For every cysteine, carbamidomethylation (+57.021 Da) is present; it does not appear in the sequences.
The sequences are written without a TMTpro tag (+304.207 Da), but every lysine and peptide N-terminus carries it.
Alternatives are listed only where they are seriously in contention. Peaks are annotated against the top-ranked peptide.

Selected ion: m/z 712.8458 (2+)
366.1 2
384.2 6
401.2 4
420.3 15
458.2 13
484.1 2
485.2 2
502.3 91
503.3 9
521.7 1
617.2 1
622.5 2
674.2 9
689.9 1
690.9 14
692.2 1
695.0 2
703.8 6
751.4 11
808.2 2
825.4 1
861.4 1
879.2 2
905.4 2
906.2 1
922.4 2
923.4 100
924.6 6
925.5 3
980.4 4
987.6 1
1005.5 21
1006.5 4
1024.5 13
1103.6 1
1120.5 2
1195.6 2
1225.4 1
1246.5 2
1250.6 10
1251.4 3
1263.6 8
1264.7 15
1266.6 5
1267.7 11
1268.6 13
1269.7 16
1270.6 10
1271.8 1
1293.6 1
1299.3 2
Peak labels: y3-NH3 = 384.2, y3 = 401.2, b1 = 420.3, y4-NH3 = 485.2, y4 = 502.3, y6 = 674.2, prec-H2O++ = 703.8, b4 = 751.4, b6-H2O = 905.4, b6 = 923.4, y9 = 1005.5, b7 = 1024.5, b9 = 1250.6, b9 isotope = 1251.4
Leading candidate: DTTEGDTPER
P(correct): 99%
Alternatives: none close
PTMs: only the fixed ones; Theoretical neutral mass: 1423.6752 Da; Matched intensity: 64%; Cleavages seen: 5 of 9; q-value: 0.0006; Neutral mass: 1423.677 Da

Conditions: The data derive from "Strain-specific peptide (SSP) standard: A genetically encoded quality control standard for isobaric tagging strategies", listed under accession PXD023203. Organism of origin: Mus musculus. Digested with trypsin. Measured on Orbitrap Eclipse (CID). Fragment m/z values are accurate only to about 0.5.